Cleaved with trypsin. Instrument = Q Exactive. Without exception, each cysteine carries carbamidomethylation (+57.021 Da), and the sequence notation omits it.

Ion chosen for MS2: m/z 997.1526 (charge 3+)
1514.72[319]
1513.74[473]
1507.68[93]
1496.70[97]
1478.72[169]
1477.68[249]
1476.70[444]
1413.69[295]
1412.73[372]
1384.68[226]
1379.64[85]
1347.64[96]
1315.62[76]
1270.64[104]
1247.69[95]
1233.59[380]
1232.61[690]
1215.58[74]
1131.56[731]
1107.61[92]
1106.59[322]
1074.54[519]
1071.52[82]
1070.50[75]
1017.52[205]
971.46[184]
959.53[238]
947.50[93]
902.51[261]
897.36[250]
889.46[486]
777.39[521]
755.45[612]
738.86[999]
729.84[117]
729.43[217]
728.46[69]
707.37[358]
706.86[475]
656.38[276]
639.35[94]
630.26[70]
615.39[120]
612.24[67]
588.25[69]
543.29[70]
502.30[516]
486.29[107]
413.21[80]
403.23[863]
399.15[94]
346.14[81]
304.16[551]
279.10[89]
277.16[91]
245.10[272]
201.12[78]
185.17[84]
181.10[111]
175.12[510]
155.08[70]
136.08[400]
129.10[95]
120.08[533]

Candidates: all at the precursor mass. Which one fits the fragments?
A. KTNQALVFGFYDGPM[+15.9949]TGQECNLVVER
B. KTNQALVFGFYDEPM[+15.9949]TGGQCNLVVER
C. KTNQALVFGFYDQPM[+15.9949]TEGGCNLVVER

KTNQALVFGFYDEPM[+15.9949]TGGQCNLVVER, choice B.

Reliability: very high, 99%
Interpreted peaks: y(1) 175.12, y(2) 304.16, y(3) 403.23, y(4) 502.30, y(5) 615.39, y(6) 729.43, y(7) 889.46, y(8) 1017.52, y(9) 1074.54, y(10) 1131.56, y(11) 1232.61, y(12) 1379.64, y(13) 1476.70, y(13)++ 738.86, b(5) 543.29, b(6) 656.38, b(7) 755.45, b(8) 902.51, b(9) 959.53, b(10) 1106.59, b(12) 1384.68, b(13) 1513.74, y(11)-NH3 1215.58, y(13)-CH4SO++ 706.86, y(13)-H2O++ 729.84, b(6)-NH3 639.35, b(13)-NH3 1496.70, internal PM[+15.9949] 245.10, internal YD 279.10, internal PM[+15.9949]T 346.14, internal PM[+15.9949]TGGQ 588.25, imm F 120.08, imm Y 136.08